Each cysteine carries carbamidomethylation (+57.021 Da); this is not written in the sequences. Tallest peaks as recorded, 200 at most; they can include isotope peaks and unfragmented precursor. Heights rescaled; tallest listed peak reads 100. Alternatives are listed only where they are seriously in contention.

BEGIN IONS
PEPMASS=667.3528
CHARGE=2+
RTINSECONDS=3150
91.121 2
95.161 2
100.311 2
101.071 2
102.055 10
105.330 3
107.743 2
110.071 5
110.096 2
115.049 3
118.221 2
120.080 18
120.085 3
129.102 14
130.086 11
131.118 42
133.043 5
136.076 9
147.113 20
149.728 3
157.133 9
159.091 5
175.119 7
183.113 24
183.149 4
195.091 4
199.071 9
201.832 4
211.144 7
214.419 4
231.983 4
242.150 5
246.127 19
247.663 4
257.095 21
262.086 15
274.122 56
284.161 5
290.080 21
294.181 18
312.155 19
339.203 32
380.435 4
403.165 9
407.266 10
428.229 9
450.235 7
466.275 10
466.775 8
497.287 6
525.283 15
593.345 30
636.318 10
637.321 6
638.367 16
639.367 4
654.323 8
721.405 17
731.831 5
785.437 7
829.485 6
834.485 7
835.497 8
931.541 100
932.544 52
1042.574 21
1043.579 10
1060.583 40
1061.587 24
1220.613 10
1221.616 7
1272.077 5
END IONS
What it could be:
1) LCEPLQWLFK [high]
Modified residues: only the fixed ones
Monoisotopic mass: 1332.6900 Da
Share of listed intensity explained: 72%
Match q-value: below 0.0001
Observed mass: 1332.691 Da
Residues the ladder does not order: none
Marked peaks:
m/z 101.071: imm Q
m/z 102.055: imm E
m/z 120.080: imm F
m/z 129.102: y_1-H2O
m/z 130.086: y_1-NH3
m/z 133.043: imm C(cam)
m/z 147.113: y_1
m/z 159.091: imm W
m/z 183.149: int PL-CO
m/z 211.144: int PL
m/z 242.150: int LQ
m/z 246.127: a_2
m/z 262.086: int CE-CO
m/z 274.122: b_2
m/z 290.080: int CE
m/z 294.181: y_2
m/z 339.203: int PLQ
m/z 403.165: b_3
m/z 407.266: y_3
m/z 428.229: int LQW
m/z 466.275: y_7²⁺
m/z 466.775: y_7²⁺ 13C
m/z 525.283: int PLQW
m/z 593.345: y_4
m/z 638.367: int PLQWL
m/z 639.367: int PLQWL 13C
m/z 721.405: y_5
m/z 785.437: int PLQWLF
m/z 834.485: y_6
m/z 931.541: y_7
m/z 932.544: y_7 13C
m/z 1042.574: y_8-H2O
m/z 1043.579: y_8-H2O 13C
m/z 1060.583: y_8
m/z 1061.587: y_8 13C
m/z 1220.613: y_9
m/z 1221.616: y_9 13C

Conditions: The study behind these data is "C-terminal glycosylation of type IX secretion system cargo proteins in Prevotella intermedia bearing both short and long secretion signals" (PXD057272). Species sampled: Prevotella intermedia ATCC 25611 = DSM 20706. Experimental condition: strain: ATCC 25611; medium: brain-heart infusion and tryptic soy broth with hemin, vitamin K and cysteine; time: 24 h growth. Proteolysis was carried out with trypsin. Source instrument: Orbitrap Fusion Lumos.